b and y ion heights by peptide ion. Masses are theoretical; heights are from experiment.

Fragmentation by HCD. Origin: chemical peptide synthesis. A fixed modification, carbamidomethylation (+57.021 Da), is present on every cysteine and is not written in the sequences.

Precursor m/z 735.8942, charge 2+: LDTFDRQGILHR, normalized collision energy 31
621.839 1.000 [y(10) 2+]
440.267 0.466 [y(7) 2+]
175.119 0.307 [y(1)]
1296.670 0.152 [b(11)]
723.426 0.072 [y(6)]
1159.611 0.070 [b(10)]
312.178 0.041 [y(2)]
595.367 0.040 [y(5)]
1046.526 0.040 [b(9)]
425.262 0.037 [y(3)]
748.362 0.033 [b(6)]
229.118 0.026 [b(2)]
679.352 0.021 [y(11) 2+]
648.838 0.018 [b(11) 2+]
497.781 0.017 [y(8) 2+]
330.166 0.017 [b(3)]
538.346 0.015 [y(4)]
933.442 0.011 [b(8)]
571.315 0.011 [y(9) 2+]
879.527 0.006 [y(7)]
876.421 0.006 [b(7)]

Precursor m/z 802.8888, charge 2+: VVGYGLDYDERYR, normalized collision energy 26
451.212 1.000 [y(6) 2+]
623.326 0.949 [y(4)]
703.820 0.729 [y(11) 2+]
901.416 0.625 [y(6)]
704.361 0.565 [b(7)]
753.355 0.312 [y(12) 2+]
175.119 0.290 [y(1)]
199.144 0.287 [b(2)]
494.283 0.280 [y(3)]
256.166 0.248 [b(3)]
982.452 0.239 [b(9)]
675.310 0.238 [y(10) 2+]
338.182 0.148 [y(2)]
593.778 0.132 [y(9) 2+]
419.229 0.086 [b(4)]
508.725 0.084 [y(7) 2+]
1406.634 0.076 [y(11)]
1186.549 0.074 [y(9)]
738.353 0.071 [y(5)]
1016.443 0.068 [y(7)]
1430.659 0.067 [b(12)]
476.250 0.057 [b(5)]
1267.595 0.055 [b(11)]
1111.494 0.048 [b(10)]
1129.527 0.025 [y(8)]
867.425 0.025 [b(8)]

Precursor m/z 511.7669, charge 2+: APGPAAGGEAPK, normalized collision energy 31
854.437 1.000 [y(10)]
169.097 0.624 [b(2)]
244.166 0.380 [y(2)]
226.119 0.326 [b(3)]
797.415 0.290 [y(9)]
558.288 0.258 [y(6)]
629.325 0.250 [y(7)]
399.211 0.229 [y(9) 2+]
427.722 0.179 [y(10) 2+]
147.113 0.135 [y(1)]
779.368 0.128 [b(10)]
700.362 0.109 [y(8)]
465.246 0.097 [b(6)]
501.267 0.075 [y(5)]
708.331 0.069 [b(9)]
394.208 0.060 [b(5)]
315.203 0.043 [y(3)]

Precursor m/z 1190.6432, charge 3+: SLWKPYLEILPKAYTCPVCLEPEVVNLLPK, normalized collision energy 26
244.166 1.000 [y(2)]
1008.609 0.816 [y(9)]
387.203 0.715 [b(3)]
1243.708 0.655 [b(10)]
1528.316 0.481 [y(26) 2+]
1164.110 0.390 [y(20) 2+]
1281.660 0.363 [b(21) 2+]
1137.651 0.341 [y(10)]
1606.887 0.325 [y(14)]
1410.766 0.261 [y(12)]
1130.625 0.216 [b(9)]
803.947 0.212 [y(14) 2+]
515.298 0.211 [b(4)]
569.329 0.195 [y(10) 2+]
1160.597 0.193 [b(19) 2+]
1080.582 0.192 [b(18) 2+]
982.521 0.175 [b(16) 2+]
1017.540 0.171 [b(8)]
201.123 0.164 [b(2)]
888.498 0.150 [b(7)]
357.250 0.141 [y(3)]
770.450 0.138 [b(13) 2+]
584.377 0.126 [y(5)]
388.211 0.124 [b(6) 2+]
1220.653 0.114 [y(21) 2+]
1250.735 0.092 [y(11)]
775.414 0.089 [b(6)]
1277.195 0.089 [y(22) 2+]
1341.716 0.085 [y(23) 2+]
1493.776 0.083 [b(25) 2+]
883.963 0.075 [y(15) 2+]
851.982 0.072 [b(14) 2+]
1115.584 0.066 [y(19) 2+]
902.506 0.064 [b(15) 2+]
612.350 0.061 [b(5)]
470.334 0.053 [y(4)]
147.113 0.038 [y(1)]

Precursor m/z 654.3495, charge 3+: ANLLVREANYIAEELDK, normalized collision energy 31
704.346 1.000 [y(6)]
831.938 0.793 [y(14) 2+]
186.087 0.705 [b(2)]
775.396 0.629 [y(13) 2+]
888.481 0.560 [y(15) 2+]
817.430 0.343 [y(7)]
299.171 0.291 [b(3)]
981.548 0.287 [b(9)]
1144.611 0.204 [b(10)]
633.309 0.176 [y(5)]
262.140 0.159 [y(2)]
725.862 0.156 [y(12) 2+]
504.266 0.131 [y(4)]
375.224 0.114 [y(3)]
980.494 0.091 [y(8)]
147.113 0.088 [y(1)]
572.809 0.084 [b(10) 2+]
796.468 0.070 [b(7)]
867.505 0.068 [b(8)]
412.255 0.055 [b(4)]
1094.536 0.055 [y(9)]
945.502 0.049 [y(16) 2+]
491.277 0.041 [b(9) 2+]
409.219 0.023 [y(7) 2+]
667.425 0.017 [b(6)]
1257.695 0.008 [b(11)]
352.677 0.007 [y(6) 2+]
511.324 0.007 [b(5)]
398.737 0.007 [b(7) 2+]
1294.616 0.005 [y(11)]
434.256 0.004 [b(8) 2+]

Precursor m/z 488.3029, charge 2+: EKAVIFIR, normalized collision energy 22
718.461 1.000 [y(6)]
548.355 0.604 [y(4)]
435.271 0.367 [y(3)]
647.424 0.363 [y(5)]
423.782 0.176 [y(7) 2+]
329.182 0.158 [b(3)]
258.145 0.113 [b(2)]
428.250 0.094 [b(4)]
175.119 0.060 [y(1)]
288.203 0.049 [y(2)]
541.334 0.026 [b(5)]
801.487 0.010 [b(7)]

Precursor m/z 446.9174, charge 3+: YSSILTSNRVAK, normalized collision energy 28
588.341 1.000 [y(11) 2+]
544.825 0.777 [y(10) 2+]
444.767 0.542 [y(8) 2+]
775.442 0.408 [y(7)]
888.526 0.285 [y(8)]
674.394 0.192 [y(6)]
501.309 0.183 [y(9) 2+]
251.103 0.177 [b(2)]
388.225 0.171 [y(7) 2+]
147.113 0.096 [y(1)]
587.362 0.052 [y(5)]
218.150 0.050 [y(2)]
337.701 0.026 [y(6) 2+]
1001.610 0.016 [y(9)]
338.135 0.012 [b(3)]
473.319 0.012 [y(4)]
451.219 0.008 [b(4)]
317.218 0.007 [y(3)]

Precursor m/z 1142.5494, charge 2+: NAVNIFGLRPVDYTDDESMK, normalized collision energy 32
365.185 1.000 [y(3)]
285.156 0.956 [b(3)]
186.087 0.946 [b(2)]
1296.706 0.904 [b(12)]
494.228 0.848 [y(4)]
988.393 0.767 [y(8)]
609.255 0.719 [y(5)]
147.113 0.705 [y(1)]
278.153 0.658 [y(2)]
399.199 0.598 [b(4)]
1790.871 0.534 [b(16)]
985.558 0.513 [b(9)]
512.283 0.427 [b(5)]
1675.844 0.418 [b(15)]
1625.748 0.329 [y(14)]
1050.009 0.327 [y(18) 2+]
1000.475 0.312 [y(17) 2+]
1772.816 0.310 [y(15)]
724.282 0.295 [y(6)]
1299.541 0.283 [y(11)]
825.329 0.202 [y(7)]
1919.913 0.189 [b(17)]
1103.420 0.167 [y(9)]
1999.943 0.158 [y(17)]
1181.679 0.155 [b(11)]
943.454 0.132 [y(16) 2+]
1459.769 0.122 [b(13)]
1085.528 0.115 [y(19) 2+]
829.457 0.094 [b(8)]
1455.642 0.092 [y(12)]
886.912 0.088 [y(15) 2+]
1568.726 0.087 [y(13)]
716.373 0.072 [b(7)]
960.460 0.062 [b(17) 2+]
659.351 0.055 [b(6)]

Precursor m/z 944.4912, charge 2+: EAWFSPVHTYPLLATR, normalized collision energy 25
1267.716 1.000 [y(11)]
844.451 0.902 [y(14) 2+]
634.362 0.668 [y(11) 2+]
934.536 0.537 [y(8)]
1071.595 0.520 [y(9)]
677.878 0.424 [y(12) 2+]
1354.748 0.419 [y(12)]
670.425 0.378 [y(6)]
175.119 0.302 [y(1)]
833.488 0.280 [y(7)]
387.166 0.269 [b(3)]
751.412 0.262 [y(13) 2+]
954.447 0.198 [b(8)]
1501.816 0.194 [y(13)]
534.235 0.170 [b(4)]
879.970 0.163 [y(15) 2+]
621.267 0.138 [b(5)]
1170.663 0.136 [y(10)]

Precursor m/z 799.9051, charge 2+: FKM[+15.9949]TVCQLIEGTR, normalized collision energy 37
976.488 1.000 [y(8)]
1176.604 0.768 [y(10)]
333.188 0.399 [y(3)]
1075.556 0.367 [y(9)]
276.167 0.326 [y(2)]
276.171 0.326 [b(2)]
175.119 0.303 [y(1)]
816.457 0.253 [y(7)]
688.399 0.204 [y(6)]
462.231 0.183 [y(4)]
1323.640 0.138 [y(11)]
1323.644 0.138 [b(11)]
575.315 0.137 [y(5)]
524.254 0.101 [b(4)]